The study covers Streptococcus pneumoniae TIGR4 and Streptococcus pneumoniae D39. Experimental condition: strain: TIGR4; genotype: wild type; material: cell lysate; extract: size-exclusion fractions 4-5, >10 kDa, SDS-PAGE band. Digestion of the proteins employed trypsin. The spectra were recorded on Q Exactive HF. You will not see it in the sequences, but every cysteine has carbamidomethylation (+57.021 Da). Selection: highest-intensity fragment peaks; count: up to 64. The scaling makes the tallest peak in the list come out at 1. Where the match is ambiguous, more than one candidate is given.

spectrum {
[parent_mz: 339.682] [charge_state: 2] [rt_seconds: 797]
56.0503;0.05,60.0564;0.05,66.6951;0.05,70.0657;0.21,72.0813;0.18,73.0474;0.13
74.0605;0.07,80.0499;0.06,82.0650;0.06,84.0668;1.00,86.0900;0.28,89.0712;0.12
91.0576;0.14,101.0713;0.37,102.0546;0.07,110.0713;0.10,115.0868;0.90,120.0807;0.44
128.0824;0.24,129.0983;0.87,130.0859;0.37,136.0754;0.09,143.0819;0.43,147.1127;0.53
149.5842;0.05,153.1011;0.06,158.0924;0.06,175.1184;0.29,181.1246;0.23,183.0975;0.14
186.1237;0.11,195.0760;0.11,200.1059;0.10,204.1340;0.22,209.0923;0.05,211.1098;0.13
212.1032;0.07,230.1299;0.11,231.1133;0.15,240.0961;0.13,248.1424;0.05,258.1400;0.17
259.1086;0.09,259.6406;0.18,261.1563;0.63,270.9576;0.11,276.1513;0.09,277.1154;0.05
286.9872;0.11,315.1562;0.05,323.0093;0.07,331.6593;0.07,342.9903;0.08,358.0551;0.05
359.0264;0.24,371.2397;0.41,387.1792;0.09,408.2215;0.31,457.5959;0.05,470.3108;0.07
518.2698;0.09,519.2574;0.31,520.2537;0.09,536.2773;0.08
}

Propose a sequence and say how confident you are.
AAQFGGK
Estimated probability: 98%
Other candidates: none

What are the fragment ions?
147.1127 is y1 +K, 204.1340 is y2 +G, 261.1563 is y3 +G, 408.2215 is y4 +F, 536.2773 is y5 +Q, 143.0819 is b2 +AA, 130.0859 is y1-NH3, 186.1237 is y2-H2O, 519.2574 is y5-NH3, 115.0868 is a2, 101.0713 is Q immonium, 120.0807 is F immonium